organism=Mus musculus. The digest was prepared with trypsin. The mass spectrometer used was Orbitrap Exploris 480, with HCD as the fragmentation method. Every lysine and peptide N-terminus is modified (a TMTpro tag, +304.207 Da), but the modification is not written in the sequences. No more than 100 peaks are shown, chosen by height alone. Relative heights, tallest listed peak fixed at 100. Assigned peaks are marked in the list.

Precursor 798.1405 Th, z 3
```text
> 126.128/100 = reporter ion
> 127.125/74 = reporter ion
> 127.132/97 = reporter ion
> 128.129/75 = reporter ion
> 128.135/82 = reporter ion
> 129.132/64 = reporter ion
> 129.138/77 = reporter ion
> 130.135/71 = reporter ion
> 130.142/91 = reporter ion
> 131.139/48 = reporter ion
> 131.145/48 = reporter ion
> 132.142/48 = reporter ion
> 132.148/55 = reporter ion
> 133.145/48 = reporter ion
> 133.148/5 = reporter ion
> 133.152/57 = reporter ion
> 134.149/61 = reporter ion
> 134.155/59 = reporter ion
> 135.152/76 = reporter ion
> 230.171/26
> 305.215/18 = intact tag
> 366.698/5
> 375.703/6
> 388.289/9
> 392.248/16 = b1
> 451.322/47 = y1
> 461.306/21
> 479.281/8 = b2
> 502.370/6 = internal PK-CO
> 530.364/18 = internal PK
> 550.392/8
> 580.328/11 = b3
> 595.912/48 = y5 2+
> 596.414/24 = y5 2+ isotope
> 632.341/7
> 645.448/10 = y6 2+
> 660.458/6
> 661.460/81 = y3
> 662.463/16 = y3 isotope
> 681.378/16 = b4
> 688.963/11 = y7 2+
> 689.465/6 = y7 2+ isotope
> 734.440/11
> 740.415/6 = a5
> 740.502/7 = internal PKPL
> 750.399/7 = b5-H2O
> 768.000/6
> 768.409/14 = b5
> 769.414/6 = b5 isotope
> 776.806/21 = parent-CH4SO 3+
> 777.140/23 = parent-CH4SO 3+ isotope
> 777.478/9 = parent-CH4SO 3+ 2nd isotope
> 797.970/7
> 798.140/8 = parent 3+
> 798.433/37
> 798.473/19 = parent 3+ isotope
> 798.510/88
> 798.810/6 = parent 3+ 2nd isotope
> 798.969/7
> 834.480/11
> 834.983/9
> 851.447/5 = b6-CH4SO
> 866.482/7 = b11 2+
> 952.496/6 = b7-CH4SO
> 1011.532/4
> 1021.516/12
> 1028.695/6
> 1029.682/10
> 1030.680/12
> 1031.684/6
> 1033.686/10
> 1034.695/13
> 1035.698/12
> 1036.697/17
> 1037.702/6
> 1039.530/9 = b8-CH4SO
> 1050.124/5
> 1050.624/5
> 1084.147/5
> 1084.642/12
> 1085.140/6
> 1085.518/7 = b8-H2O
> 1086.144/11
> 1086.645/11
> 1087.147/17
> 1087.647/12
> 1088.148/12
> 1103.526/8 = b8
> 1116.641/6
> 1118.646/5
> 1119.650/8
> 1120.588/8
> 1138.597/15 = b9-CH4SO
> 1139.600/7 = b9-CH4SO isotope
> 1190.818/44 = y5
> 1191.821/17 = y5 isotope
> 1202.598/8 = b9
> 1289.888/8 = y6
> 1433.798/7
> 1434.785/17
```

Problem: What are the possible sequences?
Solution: SSTTSM[Oxidation]TSVPKPLK
How sure: 99%

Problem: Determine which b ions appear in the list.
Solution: b1, b2, b3, b4, b5, b8, b9 and b11.

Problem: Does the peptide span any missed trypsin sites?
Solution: None.

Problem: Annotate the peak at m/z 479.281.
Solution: The m/z 479.281 peak is b2, meaning the first 2 residues (SS), charge 1+.